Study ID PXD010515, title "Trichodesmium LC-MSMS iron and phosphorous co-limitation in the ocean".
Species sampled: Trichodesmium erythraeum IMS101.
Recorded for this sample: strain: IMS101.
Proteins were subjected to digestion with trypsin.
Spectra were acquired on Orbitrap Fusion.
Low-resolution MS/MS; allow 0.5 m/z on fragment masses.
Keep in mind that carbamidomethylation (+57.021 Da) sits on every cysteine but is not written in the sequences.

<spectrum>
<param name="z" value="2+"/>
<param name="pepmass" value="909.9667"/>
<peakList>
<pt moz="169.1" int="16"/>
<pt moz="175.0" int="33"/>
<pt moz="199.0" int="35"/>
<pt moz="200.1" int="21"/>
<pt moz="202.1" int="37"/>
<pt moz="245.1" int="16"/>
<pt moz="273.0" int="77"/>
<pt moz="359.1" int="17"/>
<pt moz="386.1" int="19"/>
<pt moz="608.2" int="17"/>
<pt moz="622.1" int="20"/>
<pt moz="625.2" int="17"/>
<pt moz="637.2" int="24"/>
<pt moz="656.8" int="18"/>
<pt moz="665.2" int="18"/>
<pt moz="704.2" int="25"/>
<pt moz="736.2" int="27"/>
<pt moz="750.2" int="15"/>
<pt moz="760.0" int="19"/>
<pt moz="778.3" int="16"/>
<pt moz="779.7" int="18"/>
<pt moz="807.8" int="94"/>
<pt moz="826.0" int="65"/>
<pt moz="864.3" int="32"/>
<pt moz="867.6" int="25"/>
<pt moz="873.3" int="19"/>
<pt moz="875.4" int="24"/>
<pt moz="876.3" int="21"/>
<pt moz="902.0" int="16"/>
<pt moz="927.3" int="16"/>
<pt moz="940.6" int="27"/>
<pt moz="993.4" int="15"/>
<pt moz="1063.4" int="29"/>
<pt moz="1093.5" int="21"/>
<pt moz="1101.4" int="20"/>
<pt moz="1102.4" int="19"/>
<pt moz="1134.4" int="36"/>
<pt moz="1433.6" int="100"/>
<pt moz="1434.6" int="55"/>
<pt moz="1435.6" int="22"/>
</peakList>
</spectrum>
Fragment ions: 1433.6 = y14; 273.0 = b3; 1434.6 = y14 M+1; 202.1 = b2; 1134.4 = y11; 175.0 = y1; 1063.4 = y10; 873.3 = y8-H2O; 386.1 = b4; 665.2 = y6; 778.3 = y7; 245.1 = a3
Proposed peptides: {"NSALPAMAATLLSSGVCR": "90%"}
Mods: only the fixed ones | Elemental formula: C75H131N23O25S2 | Calculated mass: 1817.9128 Da | Share of listed intensity explained: 39% | Bonds covered: 8 of 17 | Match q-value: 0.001 | Taxon: Trichodesmium erythraeum | Precursor neutral mass: 1817.919 Da